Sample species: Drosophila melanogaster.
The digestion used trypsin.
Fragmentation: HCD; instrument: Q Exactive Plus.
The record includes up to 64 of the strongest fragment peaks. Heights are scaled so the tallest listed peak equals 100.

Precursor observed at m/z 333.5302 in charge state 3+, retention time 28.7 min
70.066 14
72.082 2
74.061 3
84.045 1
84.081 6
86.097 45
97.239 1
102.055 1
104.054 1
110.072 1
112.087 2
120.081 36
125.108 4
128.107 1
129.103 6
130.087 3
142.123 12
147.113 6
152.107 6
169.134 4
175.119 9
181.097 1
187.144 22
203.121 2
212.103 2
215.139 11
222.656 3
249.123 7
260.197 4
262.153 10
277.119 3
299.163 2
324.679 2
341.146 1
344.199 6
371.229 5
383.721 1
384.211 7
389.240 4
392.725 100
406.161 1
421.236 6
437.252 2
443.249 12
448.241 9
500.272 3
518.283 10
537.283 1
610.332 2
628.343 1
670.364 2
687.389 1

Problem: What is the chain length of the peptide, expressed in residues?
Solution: A total of 8 residues.

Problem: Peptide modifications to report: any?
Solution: None.

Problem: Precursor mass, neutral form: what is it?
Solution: The m/z less the proton mass (1.00728), all multiplied by 3, is 997.569 Da.

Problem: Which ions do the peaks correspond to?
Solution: 175.119 is y1 +R, 222.656 is y3++ +LR, 687.389 is y5 +NE, 344.199 is y5++, 392.725 is y6++ +P, 262.153 is y6+++, 443.249 is y7++ +T, 215.139 is b2 +LT, 670.364 is y5-NH3, 383.721 is y6-H2O++, 384.211 is y6-NH3++, 187.144 is a2, 212.103 is internal PN, 341.146 is internal PNE, 610.332 is internal PNELR, 70.066 is immonium P, 74.061 is immonium T, 84.045 is immonium E-H2O, 86.097 is immonium L/I, 102.055 is immonium E, 112.087 is immonium R-NH3

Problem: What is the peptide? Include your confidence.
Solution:
#1 LTPNELRR (confidence 99%)